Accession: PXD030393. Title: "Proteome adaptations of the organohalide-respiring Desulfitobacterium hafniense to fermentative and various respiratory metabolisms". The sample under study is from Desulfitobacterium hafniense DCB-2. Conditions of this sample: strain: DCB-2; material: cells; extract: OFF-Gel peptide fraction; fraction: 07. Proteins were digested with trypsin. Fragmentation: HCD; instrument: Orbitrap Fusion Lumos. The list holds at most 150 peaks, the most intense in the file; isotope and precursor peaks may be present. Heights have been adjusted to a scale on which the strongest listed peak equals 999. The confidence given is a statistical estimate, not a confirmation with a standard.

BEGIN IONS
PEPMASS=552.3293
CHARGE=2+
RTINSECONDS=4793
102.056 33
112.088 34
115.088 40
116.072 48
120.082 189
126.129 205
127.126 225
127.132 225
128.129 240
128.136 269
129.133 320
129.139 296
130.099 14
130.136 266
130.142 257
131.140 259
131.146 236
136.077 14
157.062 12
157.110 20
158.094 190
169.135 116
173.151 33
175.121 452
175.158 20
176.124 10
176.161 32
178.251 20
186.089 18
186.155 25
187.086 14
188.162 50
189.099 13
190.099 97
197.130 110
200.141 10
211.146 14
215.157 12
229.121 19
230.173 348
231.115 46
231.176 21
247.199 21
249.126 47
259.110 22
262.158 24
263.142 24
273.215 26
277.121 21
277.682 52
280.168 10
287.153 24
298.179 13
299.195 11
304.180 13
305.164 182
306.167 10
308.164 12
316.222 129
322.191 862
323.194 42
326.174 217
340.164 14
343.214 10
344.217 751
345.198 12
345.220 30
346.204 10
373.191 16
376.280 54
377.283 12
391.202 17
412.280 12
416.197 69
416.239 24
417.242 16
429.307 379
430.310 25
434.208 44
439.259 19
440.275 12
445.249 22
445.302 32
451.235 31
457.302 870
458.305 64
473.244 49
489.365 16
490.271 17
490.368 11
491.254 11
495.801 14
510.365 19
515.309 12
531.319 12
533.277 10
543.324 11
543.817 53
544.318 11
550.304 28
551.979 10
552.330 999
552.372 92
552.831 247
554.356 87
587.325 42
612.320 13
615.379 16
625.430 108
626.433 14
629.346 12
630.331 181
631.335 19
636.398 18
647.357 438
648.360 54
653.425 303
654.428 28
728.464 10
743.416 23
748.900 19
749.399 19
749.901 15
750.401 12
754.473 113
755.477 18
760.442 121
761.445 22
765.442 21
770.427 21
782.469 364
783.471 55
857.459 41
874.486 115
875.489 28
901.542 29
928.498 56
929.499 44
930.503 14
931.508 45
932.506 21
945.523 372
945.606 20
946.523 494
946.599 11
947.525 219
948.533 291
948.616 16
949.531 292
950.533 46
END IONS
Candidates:
* [+229.1629]-NIPVEFR - 99%
Mods: a TMT 6/10/11-plex tag on the N-terminus | Share of listed intensity explained: 76% | Cleavages seen: 6 of 6 | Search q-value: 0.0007 | Protein match: MgtC/SapB transporter (Dhaf_2643, B8FW57) | Position in protein: 182-188 | Species: Desulfitobacterium hafniense | Order not shown by the fragments: none
Peak assignments: 102.056 [immonium E]; 112.088 [immonium R-NH3]; 120.082 [immonium F]; 126.129 [reporter ion]; 127.126 [reporter ion]; 127.132 [reporter ion]; 128.129 [reporter ion]; 128.136 [reporter ion]; 129.133 [reporter ion]; 129.139 [reporter ion]; 130.136 [reporter ion]; 130.142 [reporter ion]; 131.140 [reporter ion]; 131.146 [reporter ion]; 157.110 [y1-H2O]; 158.094 [y1-NH3]; 169.135 [int. PV-CO]; 175.121 [y1]; 176.124 [y1 M+1]; 197.130 [int. PV]; 211.146 [int. IP]; 229.121 [int. VE]; 230.173 [cleaved tag]; 231.176 [cleaved tag M+1]; 249.126 [int. EF-CO]; 259.110 [int. EF-H2O]; 277.121 [int. EF]; 304.180 [y2-H2O]; 305.164 [y2-NH3]; 306.167 [y2-NH3 M+1]; 308.164 [int. PVE-H2O]; 316.222 [a1]; 322.191 [y2]; 323.194 [y2 M+1]; 326.174 [int. PVE]; 344.217 [b1]; 345.220 [b1 M+1]; 429.307 [a2]; 430.310 [a2 M+1]; 434.208 [y3-NH3]; 439.259 [int. IPVE]; 440.275 [b2-NH3]; 451.235 [y3]; 457.302 [b2]; 458.305 [b2 M+1]; 473.244 [int. PVEF]; 533.277 [y4-NH3]; 543.324 [p-H2O²⁺]; 543.817 [p-NH3²⁺]; 544.318 [p-NH3²⁺ M+1]; 550.304 [y4]; 552.330 [p²⁺]; 552.831 [p²⁺ M+1]; 554.356 [b3]; 625.430 [a4]; 626.433 [a4 M+1]; 629.346 [y5-H2O]; 630.331 [y5-NH3]; 631.335 [y5-NH3 M+1]; 636.398 [b4-NH3]; 647.357 [y5]; 648.360 [y5 M+1]; 653.425 [b4]; 654.428 [b4 M+1]; 743.416 [y6-NH3]; 754.473 [a5]; 755.477 [a5 M+1]; 760.442 [y6]; 761.445 [y6 M+1]; 765.442 [b5-NH3]; 782.469 [b5]; 783.471 [b5 M+1]